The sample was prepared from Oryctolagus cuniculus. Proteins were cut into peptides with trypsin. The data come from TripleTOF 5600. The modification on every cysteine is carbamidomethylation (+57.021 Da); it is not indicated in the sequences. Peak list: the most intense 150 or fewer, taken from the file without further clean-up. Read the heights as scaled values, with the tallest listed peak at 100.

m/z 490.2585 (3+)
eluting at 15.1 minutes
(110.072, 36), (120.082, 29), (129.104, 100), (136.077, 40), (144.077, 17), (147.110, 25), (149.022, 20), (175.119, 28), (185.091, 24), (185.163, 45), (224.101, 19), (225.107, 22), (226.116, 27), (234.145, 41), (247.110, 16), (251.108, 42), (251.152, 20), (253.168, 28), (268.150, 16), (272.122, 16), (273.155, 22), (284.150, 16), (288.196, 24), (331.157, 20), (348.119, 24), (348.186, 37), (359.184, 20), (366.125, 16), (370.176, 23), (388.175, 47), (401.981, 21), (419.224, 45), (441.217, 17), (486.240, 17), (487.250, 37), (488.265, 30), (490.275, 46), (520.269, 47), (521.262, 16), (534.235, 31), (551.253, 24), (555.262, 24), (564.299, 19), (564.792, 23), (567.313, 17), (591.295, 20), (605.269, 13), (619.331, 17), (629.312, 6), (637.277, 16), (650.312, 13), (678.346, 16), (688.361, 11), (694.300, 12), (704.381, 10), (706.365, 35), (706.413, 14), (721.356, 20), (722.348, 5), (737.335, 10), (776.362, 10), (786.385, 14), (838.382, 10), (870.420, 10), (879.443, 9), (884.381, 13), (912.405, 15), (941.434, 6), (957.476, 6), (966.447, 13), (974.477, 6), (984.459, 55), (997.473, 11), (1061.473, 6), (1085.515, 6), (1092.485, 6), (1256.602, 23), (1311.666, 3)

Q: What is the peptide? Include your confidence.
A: IVSGKDYSVTANSK - 99%

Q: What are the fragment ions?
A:
136.077 → Y immonium
147.110 → y1
185.163 → a2
234.145 → y2
273.155 → SGK internal
331.157 → y3-NH3
348.119 → DYS-H2O internal
348.186 → y3
366.125 → DYS internal
419.224 → y4
520.269 → y5
619.331 → y6
678.346 → y13(2+)
688.361 → y7-H2O
706.365 → y7
966.447 → y9-H2O
984.459 → y9
1256.602 → y12

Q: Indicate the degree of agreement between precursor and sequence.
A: The m/z should be 490.2596 in theory, so the error is -2.2 ppm.

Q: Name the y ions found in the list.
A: y1, y2, y3, y4, y5, y6, y7, y9, y12 and y13.

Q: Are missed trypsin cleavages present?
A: Yes, 1: after K5.

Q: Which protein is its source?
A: L-lactate dehydrogenase A chain (LDHA, P13491), residues 77 to 90 (other genes whose proteins hold it: 3).